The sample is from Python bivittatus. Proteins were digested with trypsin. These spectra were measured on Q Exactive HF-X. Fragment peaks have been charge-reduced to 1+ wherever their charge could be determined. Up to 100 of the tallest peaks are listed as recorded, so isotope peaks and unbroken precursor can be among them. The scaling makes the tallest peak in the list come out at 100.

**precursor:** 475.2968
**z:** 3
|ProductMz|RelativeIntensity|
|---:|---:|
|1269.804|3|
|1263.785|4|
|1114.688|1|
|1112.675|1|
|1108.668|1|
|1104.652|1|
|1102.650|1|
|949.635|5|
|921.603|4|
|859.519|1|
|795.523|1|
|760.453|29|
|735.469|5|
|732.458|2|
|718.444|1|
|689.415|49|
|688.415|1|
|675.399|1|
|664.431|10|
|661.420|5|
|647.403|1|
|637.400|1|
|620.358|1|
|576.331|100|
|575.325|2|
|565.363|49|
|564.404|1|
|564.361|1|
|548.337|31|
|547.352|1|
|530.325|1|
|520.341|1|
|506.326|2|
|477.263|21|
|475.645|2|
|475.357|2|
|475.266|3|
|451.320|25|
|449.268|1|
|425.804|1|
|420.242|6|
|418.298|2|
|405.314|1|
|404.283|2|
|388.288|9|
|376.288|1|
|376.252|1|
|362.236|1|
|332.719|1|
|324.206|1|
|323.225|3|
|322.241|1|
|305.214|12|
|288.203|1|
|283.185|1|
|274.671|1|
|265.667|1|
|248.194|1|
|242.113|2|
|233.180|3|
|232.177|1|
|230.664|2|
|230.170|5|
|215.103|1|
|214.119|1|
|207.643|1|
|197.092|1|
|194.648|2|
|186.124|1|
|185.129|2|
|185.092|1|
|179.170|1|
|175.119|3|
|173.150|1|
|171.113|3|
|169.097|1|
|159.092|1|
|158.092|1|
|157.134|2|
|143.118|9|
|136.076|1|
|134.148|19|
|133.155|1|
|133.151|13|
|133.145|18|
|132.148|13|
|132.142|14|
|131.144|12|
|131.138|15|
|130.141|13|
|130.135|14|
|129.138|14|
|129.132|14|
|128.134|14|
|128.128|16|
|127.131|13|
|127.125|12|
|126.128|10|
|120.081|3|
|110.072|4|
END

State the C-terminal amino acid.
K = lysine.

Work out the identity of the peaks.
ion	m/z
y1 +K(tmtpro)	451.320
y2 +N	565.363
y2++	283.185
y3 +V	664.431
y3++	332.719
y4 +A	735.469
b1 +(tmtpro)-D	420.242
b2 +G	477.263
b3 +V	576.331
b4 +I	689.415
b5 +A	760.453
b6 +V	859.519
y2-H2O	547.352
y2-NH3++	274.671
y3-NH3	647.403
y3-NH3++	324.206
y4-NH3	718.444
a2	449.268
a3	548.337
a4	661.420
a5	732.458
internal-AV-CO	143.118
internal-IA-CO	157.134
internal-AV	171.113
internal-IA	185.129
internal-VN-CO	186.124
internal-VN	214.119
cleaved tag	305.214
tag reporter	126.128
tag reporter	127.125
tag reporter	127.131
tag reporter	128.128
tag reporter	128.134
tag reporter	129.132
tag reporter	129.138
tag reporter	130.135
tag reporter	130.141
tag reporter	131.138
tag reporter	131.144
tag reporter	132.142
tag reporter	132.148
tag reporter	133.145
tag reporter	133.151
tag reporter	133.155
tag reporter	134.148

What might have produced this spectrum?
(tmtpro)-DGVIAVNK(tmtpro)
Assignment confidence: near certain